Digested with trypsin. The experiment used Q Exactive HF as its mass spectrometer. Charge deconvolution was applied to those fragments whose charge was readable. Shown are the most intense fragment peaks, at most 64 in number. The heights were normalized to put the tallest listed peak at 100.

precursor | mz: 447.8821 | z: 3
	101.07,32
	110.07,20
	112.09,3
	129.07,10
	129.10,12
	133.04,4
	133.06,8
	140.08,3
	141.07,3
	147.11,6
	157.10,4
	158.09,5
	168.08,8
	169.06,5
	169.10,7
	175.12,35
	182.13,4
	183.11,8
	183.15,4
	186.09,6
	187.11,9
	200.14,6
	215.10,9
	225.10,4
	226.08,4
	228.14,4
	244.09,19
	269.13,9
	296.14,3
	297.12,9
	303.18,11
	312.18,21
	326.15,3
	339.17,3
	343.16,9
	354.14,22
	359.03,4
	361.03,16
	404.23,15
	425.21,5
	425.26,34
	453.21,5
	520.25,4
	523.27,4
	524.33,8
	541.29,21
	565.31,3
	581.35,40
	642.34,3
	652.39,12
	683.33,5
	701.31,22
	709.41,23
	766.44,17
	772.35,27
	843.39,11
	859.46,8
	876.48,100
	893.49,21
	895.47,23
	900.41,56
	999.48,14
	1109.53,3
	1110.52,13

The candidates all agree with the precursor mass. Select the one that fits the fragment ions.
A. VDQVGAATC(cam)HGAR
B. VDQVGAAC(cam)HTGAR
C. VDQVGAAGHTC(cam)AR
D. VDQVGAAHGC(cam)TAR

Candidate B: VDQVGAAC(cam)HTGAR.

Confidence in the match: 0.99
Interpreted peaks: Q immonium = 101.07, H immonium = 110.07, R-NH3 immonium = 112.09, C(cam) immonium = 133.04, y1-NH3 = 158.09, y1 = 175.12, a2 = 187.11, b2 = 215.10, int. VGA = 228.14, int. HTG = 296.14, y3 = 303.18, b3 = 343.16, y4 = 404.23, y5-H2O = 523.27, y5 = 541.29, y6 = 701.31, y7 = 772.35, y8 = 843.39, y9 = 900.41, y10 = 999.48, y11-H2O = 1109.53, y11-NH3 = 1110.52